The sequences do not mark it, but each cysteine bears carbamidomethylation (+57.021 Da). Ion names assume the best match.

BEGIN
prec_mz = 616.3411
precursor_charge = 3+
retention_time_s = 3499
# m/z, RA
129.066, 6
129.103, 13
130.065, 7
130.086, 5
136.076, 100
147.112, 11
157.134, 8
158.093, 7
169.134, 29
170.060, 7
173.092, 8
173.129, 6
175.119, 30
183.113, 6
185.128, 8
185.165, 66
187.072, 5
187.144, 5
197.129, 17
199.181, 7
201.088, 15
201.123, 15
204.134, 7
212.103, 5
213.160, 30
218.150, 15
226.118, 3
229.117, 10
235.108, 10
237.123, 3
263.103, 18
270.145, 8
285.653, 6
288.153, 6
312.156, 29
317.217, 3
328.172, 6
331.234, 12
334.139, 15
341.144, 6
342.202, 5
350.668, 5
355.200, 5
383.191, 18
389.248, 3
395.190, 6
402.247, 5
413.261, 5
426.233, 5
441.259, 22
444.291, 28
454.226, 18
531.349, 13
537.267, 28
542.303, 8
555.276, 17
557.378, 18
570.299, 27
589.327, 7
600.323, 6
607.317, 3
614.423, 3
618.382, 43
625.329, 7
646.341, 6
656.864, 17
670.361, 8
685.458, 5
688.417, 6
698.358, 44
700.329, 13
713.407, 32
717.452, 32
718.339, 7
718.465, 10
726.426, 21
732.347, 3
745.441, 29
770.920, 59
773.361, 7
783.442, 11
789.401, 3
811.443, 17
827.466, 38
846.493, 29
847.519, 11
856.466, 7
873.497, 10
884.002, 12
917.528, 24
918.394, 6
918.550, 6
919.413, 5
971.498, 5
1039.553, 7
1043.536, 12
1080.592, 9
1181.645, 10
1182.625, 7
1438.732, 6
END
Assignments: y1 (147.112), y2 (218.150), y3 (331.234), y5 (531.349), y6 (618.382), y7 (717.452), y8 (846.493), y9 (917.528), y10 (1080.592), y11 (1181.645), y14 (1438.732), b2 (213.160), y1-H2O (129.103), y1-NH3 (130.086), y2-NH3 (201.123), a2 (185.165), int(SSL-H2O) (270.145), int(SSL) (288.153), int(PVD) (312.156), int(PVDA) (383.191), int(PVDAA) (454.226), int(PVDAAT) (555.276), Imm-Y (136.076)
Best match: IVPVDAATYAEVSSLLAK
Est. probability: 99%
Modified residues: none
Error: -4.0 ppm
Share of listed intensity explained: 37%
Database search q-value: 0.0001
From protein: SnoaL-like domain-containing protein (FRAAL4465, Q0RHC2)
Location: 5-22
Observed mass: 1846.001 Da
Residues whose order the peaks leave open: I1-V2, P3-V4, D5-A7, S14-L15

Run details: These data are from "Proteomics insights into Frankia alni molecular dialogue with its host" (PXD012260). The biological source of the sample is Frankia alni ACN14a. Sample details: strain: ACN14a. Protease: trypsin. The measurements were made on Q Exactive.